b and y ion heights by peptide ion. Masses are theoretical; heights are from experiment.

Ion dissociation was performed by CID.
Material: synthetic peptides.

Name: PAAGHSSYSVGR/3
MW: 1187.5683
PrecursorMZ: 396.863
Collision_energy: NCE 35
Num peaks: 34
116.574 1 y2++
166.108 1 y3++
169.097 18 b2
175.119 5 y1
209.624 1 y4++
217.611 29 b5++
232.140 10 y2
240.134 2 b3
261.127 24 b6++
291.156 5 y5++
297.156 2 b4
304.643 18 b7++
331.209 11 y3
334.672 1 y6++
378.188 7 y7++
386.175 9 b8++
418.241 44 y4
429.691 4 b9++
434.215 23 b5
446.717 6 y8++
475.228 5 y9++
479.225 1 b10++
507.736 1 b11++
510.746 97 y10++
521.247 1 b6
546.265 100 y11++
581.304 42 y5
608.279 2 b7
668.336 19 y6
755.368 13 y7
771.342 1 b8
858.374 1 b9
892.427 1 y8
949.449 1 y9

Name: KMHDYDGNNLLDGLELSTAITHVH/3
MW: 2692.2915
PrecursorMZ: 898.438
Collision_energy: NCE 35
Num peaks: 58
255.145 2 y2
260.143 2 b2
338.150 5 b5++
339.190 2 y6++
392.204 8 y3
397.202 5 b3
424.174 3 b7++
433.230 3 y8++
481.195 5 b8++
489.772 4 y9++
493.252 14 y4
512.229 8 b4
538.217 11 b9++
554.293 4 y10++
594.759 10 b10++
606.336 19 y5
639.346 8 y12++
651.301 10 b11++
675.292 5 b5
677.373 23 y6
708.814 13 b12++
737.325 21 b13++
753.402 13 y14++
778.421 30 y7
790.319 15 b6
793.867 32 b14++
809.944 10 y15++
847.340 12 b7
858.388 71 b15++
865.453 71 y8
866.965 45 y16++
914.930 23 b16++
952.497 14 y18++
958.446 26 b17++
961.383 6 b8
978.537 36 y9
1008.970 10 b18++
1044.489 29 b19++
1075.426 10 b9
1101.031 23 b20++
1107.579 34 y10
1149.056 10 y21++
1151.555 9 b21++
1188.510 15 b10
1217.585 11 y22++
1220.084 9 b22++
1220.663 16 y11
1269.618 100 b23++
1277.685 13 y12
1301.594 14 b11
1392.712 11 y13
1416.621 8 b12
1473.643 6 b13
1505.796 3 y14
1586.727 3 b14
1715.769 1 b15
1828.853 1 b16
1915.885 1 b17

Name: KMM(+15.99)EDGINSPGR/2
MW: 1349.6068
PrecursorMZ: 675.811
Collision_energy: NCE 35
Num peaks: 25
232.140 1 y2
260.143 5 b2
322.180 1 y6++
329.193 26 y3
354.638 1 b6++
407.178 3 b3
408.204 4 y8++
411.180 1 b7++
416.225 18 y4
530.268 35 y5
536.221 9 b4
546.243 7 y10++
560.244 4 b10++
611.763 27 y11++
651.248 59 b5
700.374 100 y7
708.269 1 b6
815.401 43 y8
821.353 9 b7
935.396 11 b8
944.443 32 y9
1022.428 12 b9
1091.479 36 y10
1176.502 3 b11
1222.519 38 y11

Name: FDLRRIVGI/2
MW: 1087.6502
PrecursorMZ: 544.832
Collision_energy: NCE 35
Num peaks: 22
189.123 1 y2
263.103 1 b2
279.192 1 y5++
288.192 1 y3
344.698 3 b5++
357.243 10 y6++
376.187 1 b3
401.240 4 b6++
401.276 4 y4
413.785 100 y7++
450.774 10 b7++
471.298 5 y8++
479.285 15 b8++
532.288 1 b4
557.377 1 y5
688.389 1 b5
713.478 1 y6
801.473 1 b6
826.562 1 y7
900.541 1 b7
941.589 1 y8
957.563 1 b8

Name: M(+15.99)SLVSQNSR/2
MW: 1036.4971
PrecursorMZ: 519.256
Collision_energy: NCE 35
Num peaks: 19
175.119 1 y1
235.075 18 b2
262.151 3 y2
296.146 1 y5++
345.680 1 y6++
348.159 41 b3
376.194 8 y3
402.222 3 y7++
445.738 1 y8++
447.227 33 b4
504.252 12 y4
534.259 1 b5
591.284 100 y5
662.318 2 b6
690.353 73 y6
776.361 2 b7
803.437 19 y7
863.393 1 b8
890.469 3 y8

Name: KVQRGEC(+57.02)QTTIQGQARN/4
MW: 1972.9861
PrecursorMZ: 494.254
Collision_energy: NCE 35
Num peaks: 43
178.618 1 b3++
190.455 1 b5+++
228.171 1 b2
233.470 1 b6+++
244.632 3 y4++
273.143 5 y5++
285.180 1 b5++
289.162 6 y2
329.499 2 b8+++
337.172 27 y6++
356.229 1 b3
360.199 17 y3
363.182 1 b9+++
393.714 7 y7++
396.865 4 b10+++
434.559 16 b11+++
444.238 1 y8++
477.245 47 b12+++
488.258 4 y4
493.745 1 b8++
494.762 1 y9++
496.253 1 b13+++
512.330 1 b4
538.939 8 b14+++
544.269 4 b9++
545.279 55 y5
558.791 1 y10++
562.618 11 b15+++
594.793 69 b10++
651.335 100 b11++
673.338 31 y6
698.394 1 b6
703.328 1 y12++
715.364 24 b12++
743.875 5 b13++
786.422 1 y7
807.904 1 b14++
809.889 1 y14++
843.423 1 b15++
858.425 1 b7
887.469 1 y8
988.517 1 y9
1301.663 1 b11

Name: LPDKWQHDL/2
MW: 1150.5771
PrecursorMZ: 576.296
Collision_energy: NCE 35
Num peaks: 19
211.144 2 b2
247.129 2 y2
326.171 4 b3
384.188 10 y3
413.714 2 y6++
453.235 13 b7++
454.266 17 b4
471.227 8 y7++
510.749 66 b8++
512.246 6 y4
519.754 100 y8++
640.345 2 b5
698.326 8 y5
768.404 8 b6
826.421 7 y6
905.463 4 b7
941.448 7 y7
1020.490 1 b8
1038.500 4 y8

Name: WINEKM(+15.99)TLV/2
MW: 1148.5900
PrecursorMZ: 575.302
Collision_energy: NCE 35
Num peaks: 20
231.170 4 y2
300.171 16 b2
304.178 1 y5++
332.218 1 y3
336.179 2 b5++
368.699 1 y6++
409.697 1 b6++
414.214 6 b3
460.221 19 b7++
479.253 2 y4
516.763 100 b8++
543.256 23 b4
607.348 6 y5
671.351 2 b5
736.391 6 y6
818.387 4 b6
850.434 59 y7
919.434 23 b7
963.518 2 y8
1032.518 8 b8

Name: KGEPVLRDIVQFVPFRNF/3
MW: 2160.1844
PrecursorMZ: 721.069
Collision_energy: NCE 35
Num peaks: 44
256.147 1 b5++
280.129 1 y2
292.153 1 y4++
315.166 4 b3
340.679 7 y5++
390.214 1 y6++
412.219 1 b4
436.230 2 y3
448.253 4 b8++
463.748 1 y7++
504.795 3 b9++
511.287 1 b5
527.777 1 y8++
554.330 7 b10++
577.311 1 y9++
583.299 4 y4
618.359 19 b11++
624.372 3 b6
680.352 90 y5
691.367 1 y11++
691.893 24 b12++
741.427 52 b13++
769.417 4 y12++
779.420 15 y6
780.473 8 b7
825.959 3 y13++
863.488 1 b15++
875.494 3 y14++
895.500 2 b8
924.020 100 y15++
926.488 20 y7
941.539 2 b16++
988.541 14 y16++
998.560 3 b17++
1008.584 8 b9
1017.052 86 y17++
1054.547 7 y8
1107.652 7 b10
1153.615 2 y9
1235.711 1 b11
1266.699 2 y10
1381.726 1 y11
1382.779 1 b12
1481.848 1 b13

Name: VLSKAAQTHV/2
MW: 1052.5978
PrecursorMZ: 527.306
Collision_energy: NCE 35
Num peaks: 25
213.160 15 b2
250.166 1 b5++
255.145 13 y2
278.148 1 y5++
285.684 1 b6++
300.192 6 b3
313.666 1 y6++
356.193 14 y3
377.714 9 y7++
400.237 1 b8++
421.230 87 y8++
428.287 9 b4
468.767 76 b9++
477.772 100 y9++
484.251 7 y4
499.324 10 b5
555.289 28 y5
570.361 9 b6
626.326 66 y6
698.420 14 b7
754.421 15 y7
799.467 21 b8
841.453 73 y8
936.526 2 b9
954.537 2 y9

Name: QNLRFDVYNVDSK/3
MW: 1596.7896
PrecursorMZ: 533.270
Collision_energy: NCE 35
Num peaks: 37
147.113 1 y1
175.090 4 y3++
224.624 1 y4++
234.145 100 y2
243.109 5 b2
256.651 2 b4++
281.645 4 y5++
330.185 6 b5++
349.172 12 y3
356.193 4 b3
363.177 32 y6++
387.698 8 b6++
412.711 12 y7++
437.233 17 b7++
448.240 27 y4
470.225 5 y8++
512.294 31 b4
518.764 28 b8++
543.759 1 y9++
562.283 69 y5
575.786 12 b9++
621.809 13 y10++
625.320 9 b10++
659.362 4 b5
678.351 32 y11++
682.833 50 b11++
725.346 93 y6
726.349 43 b12++
735.373 19 y12++
774.389 6 b6
824.415 24 y7
873.458 9 b7
939.442 2 y8
1036.521 2 b8
1086.510 1 y9
1150.564 1 b9
1242.611 1 y10

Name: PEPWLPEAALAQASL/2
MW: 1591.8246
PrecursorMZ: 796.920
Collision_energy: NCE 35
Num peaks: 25
227.103 1 b2
290.171 1 y3
324.155 1 b3
418.230 3 y4
489.267 7 y5
510.235 9 b4
602.351 12 y6
623.319 80 b5
673.388 11 y7
720.372 1 b6
744.425 3 y8
849.414 4 b7
873.468 1 y9
920.451 10 b8
970.520 100 y10
991.488 17 b9
1083.604 16 y11
1104.572 15 b10
1175.609 7 b11
1269.684 1 y12
1303.668 4 b12
1366.737 1 y13
1374.705 2 b13
1461.737 1 b14
1495.779 1 y14